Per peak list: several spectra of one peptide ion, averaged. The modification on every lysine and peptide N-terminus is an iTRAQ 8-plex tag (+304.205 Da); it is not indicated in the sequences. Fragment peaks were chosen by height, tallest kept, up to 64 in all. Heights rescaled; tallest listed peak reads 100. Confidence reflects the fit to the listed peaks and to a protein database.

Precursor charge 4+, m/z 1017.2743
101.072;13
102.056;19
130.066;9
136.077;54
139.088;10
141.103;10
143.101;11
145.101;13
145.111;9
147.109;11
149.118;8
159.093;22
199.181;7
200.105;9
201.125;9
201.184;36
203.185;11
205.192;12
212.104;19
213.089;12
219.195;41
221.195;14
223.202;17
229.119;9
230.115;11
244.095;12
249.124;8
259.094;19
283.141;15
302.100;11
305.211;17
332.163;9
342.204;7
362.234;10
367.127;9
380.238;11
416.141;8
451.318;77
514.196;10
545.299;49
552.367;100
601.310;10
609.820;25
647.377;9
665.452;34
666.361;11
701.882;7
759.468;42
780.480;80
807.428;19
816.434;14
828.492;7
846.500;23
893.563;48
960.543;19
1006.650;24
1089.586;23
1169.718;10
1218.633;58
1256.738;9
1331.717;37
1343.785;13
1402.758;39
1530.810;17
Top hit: GGLNLSNEELAQTFTEWNN[+0.9840]GELSSYLIDITK
Confidence: 80%
Not ruled out: GGLNLSNEELAQTFTEWN[+0.9840]NGELSSYLIDITK (15%)
These differ only in where the modification sits.
Interpreted peaks (best match): imm(Q) (101.072), imm(E) (102.056), imm(Y) (136.077), imm(W) (159.093), int(AQ) (200.105), int(LS) (201.125), int(QT-18) (212.104), int(ID) (229.119), int(QT) (230.115), int(NE) (244.095), int(TF) (249.124), int(EE) (259.094), int(N[+0.9840]GE) (302.100), cleaved tag (305.211), int(LID) (342.204), b1 (362.234), int(NN[+0.9840]GE) (416.141), y1 (451.318), y2 (552.367), y3 (665.452), b5 (759.468), y4 (780.480), b6-18 (828.492), b6 (846.500), y5 (893.563), b7 (960.543), y6 (1006.650), b8 (1089.586), y7 (1169.718), b9 (1218.633), y8 (1256.738), b10 (1331.717), y9 (1343.785), b11 (1402.758), b12 (1530.810)

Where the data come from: Species sampled: Escherichia coli. Fragmentation mode: HCD.